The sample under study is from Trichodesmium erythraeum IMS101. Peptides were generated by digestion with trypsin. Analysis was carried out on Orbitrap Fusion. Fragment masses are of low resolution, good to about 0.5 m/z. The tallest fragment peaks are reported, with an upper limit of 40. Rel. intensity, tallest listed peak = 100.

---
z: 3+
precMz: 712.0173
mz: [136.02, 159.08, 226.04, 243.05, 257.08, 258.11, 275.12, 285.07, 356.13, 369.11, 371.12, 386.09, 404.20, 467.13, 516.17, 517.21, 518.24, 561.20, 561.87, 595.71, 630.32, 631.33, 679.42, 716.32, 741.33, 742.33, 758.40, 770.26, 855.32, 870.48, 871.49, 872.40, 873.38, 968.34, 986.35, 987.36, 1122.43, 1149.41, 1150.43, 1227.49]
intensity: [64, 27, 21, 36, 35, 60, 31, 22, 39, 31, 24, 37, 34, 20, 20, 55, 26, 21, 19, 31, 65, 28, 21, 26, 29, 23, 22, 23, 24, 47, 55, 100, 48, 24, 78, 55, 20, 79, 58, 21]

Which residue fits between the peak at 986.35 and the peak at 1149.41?
The match is tyrosine (Y): gap 163.06, residue mass 163.06.

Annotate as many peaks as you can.
136.02 = imm(Y) | 159.08 = b2 | 257.08 = y2-18 | 258.11 = y2-17 | 275.12 = y2 | 404.20 = y3 | 517.21 = y4 | 630.32 = y5 | 631.33 = y5+i | 741.33 = y6-17 | 758.40 = y6 | 770.26 = b8 | 855.32 = y7-17 | 872.40 = y7 | 873.38 = y7+i | 968.34 = b10-18 | 986.35 = b10 | 987.36 = b10+i | 1149.41 = b11 | 1150.43 = b11+i

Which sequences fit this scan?
TGGTTQHSSEYINQLLEQK (99%)

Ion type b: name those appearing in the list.
b2, b8, b10 and b11.

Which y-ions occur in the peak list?
y2, y3, y4, y5, y6 and y7.